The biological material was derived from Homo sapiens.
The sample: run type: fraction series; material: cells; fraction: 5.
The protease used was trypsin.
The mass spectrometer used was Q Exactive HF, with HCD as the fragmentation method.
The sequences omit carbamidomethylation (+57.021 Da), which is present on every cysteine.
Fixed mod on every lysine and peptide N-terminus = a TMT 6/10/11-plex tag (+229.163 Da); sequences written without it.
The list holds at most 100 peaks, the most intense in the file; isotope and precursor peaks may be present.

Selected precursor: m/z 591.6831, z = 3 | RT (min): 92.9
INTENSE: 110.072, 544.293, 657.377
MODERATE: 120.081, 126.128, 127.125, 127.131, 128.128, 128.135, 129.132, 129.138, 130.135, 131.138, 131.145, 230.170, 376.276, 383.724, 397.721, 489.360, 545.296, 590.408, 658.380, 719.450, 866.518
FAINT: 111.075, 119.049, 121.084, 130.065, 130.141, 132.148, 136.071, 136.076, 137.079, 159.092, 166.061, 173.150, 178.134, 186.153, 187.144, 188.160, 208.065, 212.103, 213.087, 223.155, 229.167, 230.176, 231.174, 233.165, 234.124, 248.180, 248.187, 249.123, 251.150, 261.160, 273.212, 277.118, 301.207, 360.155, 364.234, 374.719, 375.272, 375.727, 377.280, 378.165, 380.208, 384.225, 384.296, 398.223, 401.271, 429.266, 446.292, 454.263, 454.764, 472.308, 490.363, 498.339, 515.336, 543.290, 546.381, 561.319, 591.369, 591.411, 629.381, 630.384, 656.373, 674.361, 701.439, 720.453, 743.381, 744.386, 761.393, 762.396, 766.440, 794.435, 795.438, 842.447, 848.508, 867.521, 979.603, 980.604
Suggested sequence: AQDLHLFETLK, 99%
Modified residues: only the fixed ones; Theoretical neutral mass: 1772.0238 Da; Matched intensity: 86%; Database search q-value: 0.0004; From protein: NBAS subunit of NRZ tethering complex (NBAS, A2RRP1); Location: 1723-1733; Protein's organism: Homo sapiens; Observed mass: 1772.027 Da; Order not fixed by the main ion series: E8-T9
Interpreted peaks: 376.276 y(1), 489.360 y(2), 719.450 y(4), 866.518 y(5), 979.603 y(6), 301.207 b(1), 429.266 b(2), 544.293 b(3), 657.377 b(4), 794.435 b(5), 397.721 b(5)++, 454.263 b(6)++, 701.439 y(4)-H2O, 848.508 y(5)-H2O, 273.212 a(1), 401.271 a(2), 629.381 a(4), 766.440 a(5), 223.155 LH-CO internal, 233.165 LF-CO internal, 249.123 FE-CO internal, 251.150 LH internal, 261.160 LF internal, 277.118 FE internal, 360.155 FET-H2O internal, 364.234 LHL internal, 378.165 FET internal, 110.072 imm(H), 120.081 imm(F), 230.170 tag ion, 126.128 reporter, 127.125 reporter, 127.131 reporter, 128.128 reporter, 128.135 reporter, 129.132 reporter, 129.138 reporter, 130.135 reporter, 130.141 reporter, 131.138 reporter, 131.145 reporter, 111.075 imm(H) isotope, 121.084 imm(F) isotope, 132.148 reporter isotope, 231.174 tag ion isotope, 377.280 y(1) isotope, 398.223 b(5)++ isotope, 454.764 b(6)++ isotope, 490.363 y(2) isotope, 545.296 b(3) isotope, 630.384 a(4) isotope, 658.380 b(4) isotope, 720.453 y(4) isotope, 795.438 b(5) isotope, 867.521 y(5) isotope, 980.604 y(6) isotope